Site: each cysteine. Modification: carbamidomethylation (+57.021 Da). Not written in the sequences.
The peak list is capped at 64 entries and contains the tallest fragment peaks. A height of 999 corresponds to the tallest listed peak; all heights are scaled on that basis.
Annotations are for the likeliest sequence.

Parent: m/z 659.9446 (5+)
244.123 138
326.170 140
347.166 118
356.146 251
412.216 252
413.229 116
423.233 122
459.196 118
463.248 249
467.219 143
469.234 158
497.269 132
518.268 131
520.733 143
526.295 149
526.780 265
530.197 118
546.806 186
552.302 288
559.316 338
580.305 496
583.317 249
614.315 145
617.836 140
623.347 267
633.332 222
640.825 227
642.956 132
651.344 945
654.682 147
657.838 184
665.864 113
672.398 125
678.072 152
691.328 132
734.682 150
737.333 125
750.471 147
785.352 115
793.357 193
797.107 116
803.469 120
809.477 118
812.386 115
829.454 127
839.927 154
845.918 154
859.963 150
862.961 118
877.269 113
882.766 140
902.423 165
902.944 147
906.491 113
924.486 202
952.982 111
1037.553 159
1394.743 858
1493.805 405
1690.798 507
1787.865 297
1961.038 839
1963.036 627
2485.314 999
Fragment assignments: [(559.316, "y5"), (672.398, "y6"), (924.486, "y8"), (526.780, "y10(2+)"), (583.317, "y11(2+)"), (640.825, "y12(2+)"), (1961.038, "y18"), (1037.553, "y19(2+)"), (2485.314, "y23"), (467.219, "b4"), (580.305, "b5"), (651.344, "b6"), (326.170, "b6(2+)"), (1690.798, "b15"), (845.918, "b15(2+)"), (906.491, "y8-H2O"), (518.268, "y10-NH3(2+)"), (633.332, "b6-H2O"), (793.357, "b7-H2O"), (623.347, "a6"), (356.146, "PEE internal"), (412.216, "PADK internal")]
Possible identities: {"HTVELACPADKIPEELVIDLAGHDIGDVIR": 0.90}
Theoretical neutral mass: 3294.6918 Da; Intensity explained: 49%; Bond coverage: 13 of 29; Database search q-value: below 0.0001; Protein's organism: Caulobacter vibrioides; Order not shown by the fragments: H1-E4, P8-K11, P13-E15, L16-I18, A21-G22, H23-D24, G26-R30

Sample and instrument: Derived from Caulobacter vibrioides NA1000. The study examines how Caulobacter vibrioides delivers copper to its aa3-type and cbb3-type cytochrome c oxidases, including the roles of the FixI ATPase, the PccA chaperone, CtaG and the outer membrane receptor TccA. Label-free proteomics compared whole-cell proteomes of wild type and Cu-trafficking or oxidase mutants, and of cells grown aerobically or microaerobically in PYE medium. Proteolytic enzyme: trypsin. MS/MS acquired on timsTOF Pro.